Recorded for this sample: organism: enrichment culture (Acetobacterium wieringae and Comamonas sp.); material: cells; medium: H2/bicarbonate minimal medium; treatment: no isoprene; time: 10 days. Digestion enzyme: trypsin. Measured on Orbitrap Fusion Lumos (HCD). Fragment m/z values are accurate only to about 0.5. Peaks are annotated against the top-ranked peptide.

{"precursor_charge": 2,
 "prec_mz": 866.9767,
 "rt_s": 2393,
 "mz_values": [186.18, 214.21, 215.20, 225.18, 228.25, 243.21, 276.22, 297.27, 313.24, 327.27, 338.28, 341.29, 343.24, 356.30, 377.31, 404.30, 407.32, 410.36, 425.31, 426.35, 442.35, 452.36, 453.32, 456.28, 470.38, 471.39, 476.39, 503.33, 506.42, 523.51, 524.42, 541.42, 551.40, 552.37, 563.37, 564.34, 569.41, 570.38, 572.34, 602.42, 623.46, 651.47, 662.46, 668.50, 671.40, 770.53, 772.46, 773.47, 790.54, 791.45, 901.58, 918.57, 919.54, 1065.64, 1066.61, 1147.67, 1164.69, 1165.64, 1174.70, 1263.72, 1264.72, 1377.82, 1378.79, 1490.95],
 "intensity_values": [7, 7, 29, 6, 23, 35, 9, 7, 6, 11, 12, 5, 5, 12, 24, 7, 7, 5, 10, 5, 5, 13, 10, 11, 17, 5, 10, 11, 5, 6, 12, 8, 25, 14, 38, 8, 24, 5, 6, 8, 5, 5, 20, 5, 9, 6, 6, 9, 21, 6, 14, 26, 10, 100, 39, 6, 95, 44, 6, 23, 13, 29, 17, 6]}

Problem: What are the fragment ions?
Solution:
276.22 → y2 +EK
377.31 → y3 +T
476.39 → y4 +V
563.37 → y5 +S
662.46 → y6 +V
790.54 → y7 +Q
918.57 → y8 +Q
1065.64 → y9 +F
1164.69 → y10 +V
1263.72 → y11 +V
1377.82 → y12 +N
1490.95 → y13 +L
243.21 → b2 +EL
356.30 → b3 +L
470.38 → b4 +N
569.41 → b5 +V
668.50 → b6 +V
772.46 → y7-H2O
773.47 → y7-NH3
901.58 → y8-NH3
524.42 → y9-H2O^2+
1147.67 → y10-NH3
623.46 → y11-H2O^2+
225.18 → b2-H2O
338.28 → b3-H2O
452.36 → b4-H2O
551.40 → b5-H2O
651.47 → b6-NH3
215.20 → a2
442.35 → a4
541.42 → a5
471.39 → b4 isotope
564.34 → y5 isotope
570.38 → b5 isotope
791.45 → y7 isotope
919.54 → y8 isotope
1066.61 → y9 isotope
1165.64 → y10 isotope
1264.72 → y11 isotope
1378.79 → y12 isotope

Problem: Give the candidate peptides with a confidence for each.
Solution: ELLNVVFQQVSVTEK (confident)

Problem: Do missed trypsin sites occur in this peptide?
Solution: Count: 0.

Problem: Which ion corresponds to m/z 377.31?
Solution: The signal at m/z 377.31 is annotated y3: the last 3 residues (TEK), charge 1+.

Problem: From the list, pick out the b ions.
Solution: b2, b3, b4, b5 and b6.